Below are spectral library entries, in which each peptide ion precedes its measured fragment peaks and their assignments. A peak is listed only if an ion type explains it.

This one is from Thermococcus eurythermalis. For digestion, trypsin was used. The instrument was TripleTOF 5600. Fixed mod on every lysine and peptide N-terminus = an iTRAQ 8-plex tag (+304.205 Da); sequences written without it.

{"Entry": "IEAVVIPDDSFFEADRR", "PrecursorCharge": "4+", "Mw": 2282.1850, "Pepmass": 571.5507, "peakList": [[175.117,33,"y1"],[277.118,9,"int(FE)"],[313.211,16,"y2-H2O"],[314.190,15,"y2-NH3"],[318.095,5,"int(DDS)"],[328.115,31,"int(PDD)"],[331.218,36,"y2"],[390.298,13,"a1"],[415.148,12,"int(PDDS)"],[418.295,46,"b1"],[463.178,5,"int(FEAD)"],[500.263,6,"y4-NH3"],[517.283,9,"y4"],[519.351,7,"a2"],[547.333,94,"b2"],[590.382,13,"a3"],[618.375,100,"b3"],[629.293,18,"y5-NH3"],[668.806,6,"y11-H2O^2+"],[717.447,57,"b4"],[734.345,11,"y12^2+"],[776.380,11,"y6-NH3"],[793.401,6,"y6"],[816.513,19,"b5"],[923.446,6,"y7-NH3"],[1027.491,39,"y8"],[1125.487,8,"y9-NH3"],[1142.533,29,"y9"],[1240.529,13,"y10-NH3"],[1337.578,10,"y11-NH3"],[1354.602,78,"y11"],[1566.761,7,"y13"]]}
Estimated probability: 0.99

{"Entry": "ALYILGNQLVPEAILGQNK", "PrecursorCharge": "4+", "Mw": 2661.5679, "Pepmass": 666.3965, "peakList": [[101.070,3,"imm(Q)"],[136.076,16,"imm(Y)"],[172.071,5,"int(GN)"],[197.129,3,"int(VP)"],[199.108,11,"int(PE-CO)"],[227.101,30,"int(PE)"],[243.109,10,"int(NQ)"],[280.127,3,"int(PEA-H2O)"],[298.140,47,"int(PEA)"],[300.128,9,"int(GNQ)"],[305.212,13,"whole tag"],[376.247,37,"b1"],[413.211,4,"int(LGNQ)"],[451.314,20,"y1"],[461.345,4,"a2"],[489.333,50,"b2"],[565.365,16,"y2"],[624.390,10,"a3"],[652.394,100,"b3"],[676.390,5,"y3-NH3"],[693.425,5,"y3"],[733.421,6,"y4-NH3"],[750.446,12,"y4"],[765.478,75,"b4"],[863.535,11,"y5"],[878.555,14,"b5"],[935.588,4,"b6"],[1047.652,4,"y7"],[1049.627,7,"b7"],[1159.686,4,"b8-H2O"],[1177.683,3,"b8"],[1273.752,3,"y9"],[1290.768,3,"b9"]]}
Estimated probability: 0.99